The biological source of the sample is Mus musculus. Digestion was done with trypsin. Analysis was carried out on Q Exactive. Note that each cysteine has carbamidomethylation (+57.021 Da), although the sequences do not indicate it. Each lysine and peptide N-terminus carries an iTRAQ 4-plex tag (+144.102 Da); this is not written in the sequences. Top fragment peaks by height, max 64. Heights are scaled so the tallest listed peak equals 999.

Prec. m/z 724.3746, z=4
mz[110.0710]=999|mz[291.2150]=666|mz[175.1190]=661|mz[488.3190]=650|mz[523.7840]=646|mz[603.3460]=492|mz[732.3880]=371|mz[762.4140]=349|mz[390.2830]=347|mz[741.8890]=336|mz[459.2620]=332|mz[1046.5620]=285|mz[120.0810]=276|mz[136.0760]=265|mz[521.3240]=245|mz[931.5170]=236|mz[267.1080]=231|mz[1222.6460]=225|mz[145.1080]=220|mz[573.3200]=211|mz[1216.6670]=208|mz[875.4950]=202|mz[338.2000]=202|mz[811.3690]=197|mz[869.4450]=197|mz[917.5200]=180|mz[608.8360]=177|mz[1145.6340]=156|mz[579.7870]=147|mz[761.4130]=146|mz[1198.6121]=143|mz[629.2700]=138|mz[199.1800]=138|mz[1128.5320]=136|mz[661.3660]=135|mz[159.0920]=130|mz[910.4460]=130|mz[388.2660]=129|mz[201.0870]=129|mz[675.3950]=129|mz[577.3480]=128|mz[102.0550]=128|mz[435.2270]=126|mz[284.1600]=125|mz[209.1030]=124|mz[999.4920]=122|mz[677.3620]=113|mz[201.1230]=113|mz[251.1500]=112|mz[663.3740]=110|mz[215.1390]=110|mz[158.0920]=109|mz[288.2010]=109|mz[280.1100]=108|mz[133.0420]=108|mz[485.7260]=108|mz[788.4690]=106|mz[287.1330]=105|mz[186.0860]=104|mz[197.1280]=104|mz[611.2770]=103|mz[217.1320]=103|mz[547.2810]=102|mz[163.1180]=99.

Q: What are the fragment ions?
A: y1+ = 175.1190; y2+ = 288.2010; y4+ = 488.3190; y5+ = 603.3460; y6+ = 732.3880; y7+ = 869.4450; y7++ = 435.2270; b3+ = 675.3950; b3++ = 338.2000; b4+ = 788.4690; b5+ = 917.5200; b5++ = 459.2620; b6+ = 1046.5620; b6++ = 523.7840; b7+ = 1145.6340; b7++ = 573.3200; b8+ = 1216.6670; b8++ = 608.8360; b9++ = 677.3620; b10++ = 741.8890; y1-NH3+ = 158.0920; internal AE = 201.0870; internal TV = 201.1230; internal AH = 209.1030; internal HE = 267.1080; Imm-E = 102.0550; Imm-H = 110.0710; intact tag = 145.1080

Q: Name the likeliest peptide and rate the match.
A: KEELEEVAHELAETEHEN[+0.9840]TVLR
Probability: 0.99
Not ruled out: nothing close